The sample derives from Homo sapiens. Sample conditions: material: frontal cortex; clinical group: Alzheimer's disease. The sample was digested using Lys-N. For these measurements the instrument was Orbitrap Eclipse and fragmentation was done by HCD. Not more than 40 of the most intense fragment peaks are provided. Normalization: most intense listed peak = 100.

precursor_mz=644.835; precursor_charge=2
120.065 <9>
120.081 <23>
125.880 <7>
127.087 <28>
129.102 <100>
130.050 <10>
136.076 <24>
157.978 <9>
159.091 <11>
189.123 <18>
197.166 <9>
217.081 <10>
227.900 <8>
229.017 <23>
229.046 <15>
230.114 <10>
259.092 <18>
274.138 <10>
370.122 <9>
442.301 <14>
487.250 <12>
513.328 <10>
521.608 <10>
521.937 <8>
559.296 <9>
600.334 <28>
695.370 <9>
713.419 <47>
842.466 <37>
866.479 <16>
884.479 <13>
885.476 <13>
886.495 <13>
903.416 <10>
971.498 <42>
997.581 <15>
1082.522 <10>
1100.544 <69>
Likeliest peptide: KASAELIEEEVA (99%)
Mods: none; Matched intensity: 36%; Backbone bonds with an ion: 6 of 11; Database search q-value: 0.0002; Source protein: Histidine--tRNA ligase, cytoplasmic (HARS1, P12081); Protein's organism: Homo sapiens
Assigned peaks: 189.123 is y2, 230.114 is internal-ASA, 487.250 is b5, 600.334 is b6, 713.419 is b7, 842.466 is b8, 971.498 is b9, 1100.544 is b10